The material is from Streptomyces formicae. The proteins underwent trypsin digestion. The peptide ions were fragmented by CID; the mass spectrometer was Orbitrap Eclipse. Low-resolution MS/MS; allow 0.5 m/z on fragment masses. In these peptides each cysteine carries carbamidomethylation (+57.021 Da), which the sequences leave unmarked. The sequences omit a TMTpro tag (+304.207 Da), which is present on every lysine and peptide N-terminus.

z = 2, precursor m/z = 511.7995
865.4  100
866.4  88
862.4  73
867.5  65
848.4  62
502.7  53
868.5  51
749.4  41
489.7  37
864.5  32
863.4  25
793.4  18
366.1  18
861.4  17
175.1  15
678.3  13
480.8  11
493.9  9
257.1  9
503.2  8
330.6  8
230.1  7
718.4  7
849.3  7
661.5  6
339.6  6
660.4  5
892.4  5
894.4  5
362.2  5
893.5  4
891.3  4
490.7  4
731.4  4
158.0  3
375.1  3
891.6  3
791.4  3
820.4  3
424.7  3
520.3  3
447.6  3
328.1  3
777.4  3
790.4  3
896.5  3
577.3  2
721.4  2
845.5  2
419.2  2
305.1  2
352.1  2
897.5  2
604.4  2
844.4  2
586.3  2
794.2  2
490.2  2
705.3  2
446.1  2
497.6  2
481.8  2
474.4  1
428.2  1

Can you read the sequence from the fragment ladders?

With m/z 511.7995 and charge 2+, the precursor has a neutral mass of 1021.584 Da.

y fragments, read from the C-terminus, starting with one water and one proton (19.018):
y1 175.1: +156.1 = R
y(n) 503.2: +328.1 = an open gap
y(n) 604.4: +101.2 = T
From the end of the y ladder to the whole peptide (MH+): 418.2 = a mass that would fit N, or G + G, after taking off the terminal +304.21

In the b series, reading runs from the N-terminus and begins at a proton (1.007):
b1 362.2: +361.2 = G with the terminal +304.21
b2 419.2: +57.0 = G
b3 520.3: +101.1 = T
b4 577.3: +57.0 = G
b5 678.3: +101.0 = T
b6 749.4: +71.1 = A
b7 848.4: +99.0 = V
The last b ion falls 156.2 short of MH+ minus water, which corresponds to R

The sequence assigned to this spectrum is GGTGTAVR, and its computed mass is 1021.584 Da.

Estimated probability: 99%
Identified fragments: y1-NH3 (158.0); y1 (175.1); y2-NH3 (257.1); y3-NH3 (328.1); b1 (362.2); b2 (419.2); y4-H2O (428.2); parent-H2O++ (502.7); y5 (503.2); b3 (520.3); b4 (577.3); y6-H2O (586.3); y6 (604.4); b5-H2O (660.4); b5 (678.3); a6 (721.4); b6-H2O (731.4); b6 (749.4); a7 (820.4); b7 (848.4); b7 isotope (849.3)